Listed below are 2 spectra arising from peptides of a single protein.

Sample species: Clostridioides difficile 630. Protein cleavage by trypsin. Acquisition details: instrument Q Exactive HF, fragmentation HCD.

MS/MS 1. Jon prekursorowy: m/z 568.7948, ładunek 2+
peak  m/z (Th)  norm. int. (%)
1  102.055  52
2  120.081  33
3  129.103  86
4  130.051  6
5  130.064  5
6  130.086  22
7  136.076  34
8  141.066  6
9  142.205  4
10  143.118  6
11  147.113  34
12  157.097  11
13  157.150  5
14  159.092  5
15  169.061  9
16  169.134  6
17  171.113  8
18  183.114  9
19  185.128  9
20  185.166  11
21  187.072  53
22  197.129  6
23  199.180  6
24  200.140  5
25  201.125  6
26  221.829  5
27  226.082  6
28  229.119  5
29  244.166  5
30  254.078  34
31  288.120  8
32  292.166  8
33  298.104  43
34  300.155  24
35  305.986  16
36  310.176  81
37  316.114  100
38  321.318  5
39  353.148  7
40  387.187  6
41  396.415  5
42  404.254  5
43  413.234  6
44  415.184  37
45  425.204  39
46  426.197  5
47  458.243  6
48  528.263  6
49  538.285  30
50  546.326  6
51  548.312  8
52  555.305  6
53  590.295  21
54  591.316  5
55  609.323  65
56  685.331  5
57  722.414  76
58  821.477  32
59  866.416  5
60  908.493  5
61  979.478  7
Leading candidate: [Formyl]-TGEVIALDYK
Posterior probability: 0.90
Fragment annotation: 147.11 y1, 310.18 y2, 425.20 y3, 538.29 y4, 609.32 y5, 722.41 y6, 821.48 y7, 130.05 b1, 187.07 b2, 316.11 b3, 415.18 b4, 528.26 b5, 129.10 y1-H2O, 130.09 y1-NH3, 292.17 y2-H2O, 591.32 y5-H2O, 169.06 b2-H2O, 298.10 b3-H2O, 102.06 a1, 288.12 a3, 387.19 a4, 185.13 int. IA, 201.13 int. EV-CO, 229.12 int. EV, 300.16 int. ALD, 136.08 immonium Y

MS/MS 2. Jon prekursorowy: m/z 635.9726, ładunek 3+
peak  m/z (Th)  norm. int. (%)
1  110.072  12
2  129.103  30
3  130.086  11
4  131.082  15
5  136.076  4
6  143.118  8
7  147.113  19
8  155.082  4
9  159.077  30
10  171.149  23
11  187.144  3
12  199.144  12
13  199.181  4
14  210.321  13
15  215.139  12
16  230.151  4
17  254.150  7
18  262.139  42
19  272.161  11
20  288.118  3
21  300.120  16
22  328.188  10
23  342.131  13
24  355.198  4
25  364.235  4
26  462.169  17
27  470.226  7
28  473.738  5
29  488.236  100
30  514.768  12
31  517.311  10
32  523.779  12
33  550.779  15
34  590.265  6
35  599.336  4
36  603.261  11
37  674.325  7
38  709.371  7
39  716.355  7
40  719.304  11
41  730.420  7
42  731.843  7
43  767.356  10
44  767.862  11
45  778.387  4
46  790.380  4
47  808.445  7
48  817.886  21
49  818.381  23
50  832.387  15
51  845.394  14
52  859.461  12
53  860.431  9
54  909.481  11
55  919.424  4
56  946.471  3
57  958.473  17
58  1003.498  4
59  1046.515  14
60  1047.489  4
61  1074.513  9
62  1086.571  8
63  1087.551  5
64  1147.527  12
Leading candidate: TGLTADC[Carbamidomethyl]TKLEIDPEDK
Posterior probability: 0.99
Fragment annotation: 147.11 y1, 262.14 y2, 488.24 y4, 603.26 y5, 716.36 y6, 845.39 y7, 958.47 y8, 1086.57 y9, 674.33 y11^2+, 731.84 y12^2+, 767.36 y13^2+, 817.89 y14^2+, 159.08 b2, 272.16 b3, 719.30 b7, 129.10 y1-H2O, 130.09 y1-NH3, 470.23 y4-H2O, 254.15 b3-H2O, 355.20 b4-H2O, 131.08 a2, 187.14 int. LT-CO, 215.14 int. LT, 230.15 int. TK, 288.12 int. TAD, 342.13 int. DPE, 767.86 y13^2+ isotope, 818.38 y14^2+ isotope

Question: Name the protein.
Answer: Alpha-subunit of electron transfer flavoprotein (etfA1, Q188I8).

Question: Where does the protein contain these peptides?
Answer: TGLTADCTKLEIDPEDK (123-139), TGEVIALDYK (183-192).

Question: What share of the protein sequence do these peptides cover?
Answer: Coverage 8% (27/345 residues).